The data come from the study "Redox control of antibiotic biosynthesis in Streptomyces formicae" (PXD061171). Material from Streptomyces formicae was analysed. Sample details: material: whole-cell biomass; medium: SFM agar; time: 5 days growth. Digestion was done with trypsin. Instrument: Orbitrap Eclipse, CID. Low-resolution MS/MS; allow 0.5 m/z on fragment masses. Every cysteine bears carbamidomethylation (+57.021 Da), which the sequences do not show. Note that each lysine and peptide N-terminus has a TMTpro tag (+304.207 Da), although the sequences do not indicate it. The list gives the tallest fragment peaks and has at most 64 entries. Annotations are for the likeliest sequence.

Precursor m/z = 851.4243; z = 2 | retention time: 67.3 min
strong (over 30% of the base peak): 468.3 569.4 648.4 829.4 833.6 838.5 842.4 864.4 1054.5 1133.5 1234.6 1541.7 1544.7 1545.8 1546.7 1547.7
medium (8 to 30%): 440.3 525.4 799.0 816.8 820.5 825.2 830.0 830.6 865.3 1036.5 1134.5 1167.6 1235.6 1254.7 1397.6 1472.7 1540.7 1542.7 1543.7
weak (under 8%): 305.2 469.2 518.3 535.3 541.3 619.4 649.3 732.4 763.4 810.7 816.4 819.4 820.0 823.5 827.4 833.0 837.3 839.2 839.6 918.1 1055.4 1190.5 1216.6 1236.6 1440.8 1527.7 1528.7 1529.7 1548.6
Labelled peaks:
440.3 a1
468.3 b1
469.2 b1 13C
518.3 y4-NH3
535.3 y4
541.3 a2
569.4 b2
648.4 y5
649.3 y5 13C
763.4 y6
820.5 b5-H2O
838.5 b5
842.4 precursor-H2O^2
864.4 y7
865.3 y7 13C
1036.5 y9
1054.5 b7
1055.4 b7 13C
1133.5 y10
1134.5 y10 13C
1167.6 b8
1216.6 y11-H2O
1234.6 y11
1235.6 y11 13C
1254.7 b9
1440.8 b10
1527.7 b11
1528.7 b11 13C
Shortlist:
#1 YTPGDTDLSWSR (0.99)
Elemental formula: C69[13C]7H113N17[15N]2O25 | Calculated mass: 1700.8331 Da | Error: +0.6 ppm | Explained intensity: 60% | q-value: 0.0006 | From protein: OpcA, an allosteric effector of glucose-6-phosphate dehydrogenase, actinobacterial (KY5_1862, A0A291Q515) | Organism: Streptomyces formicae | Specificity: one end was not made by the enzyme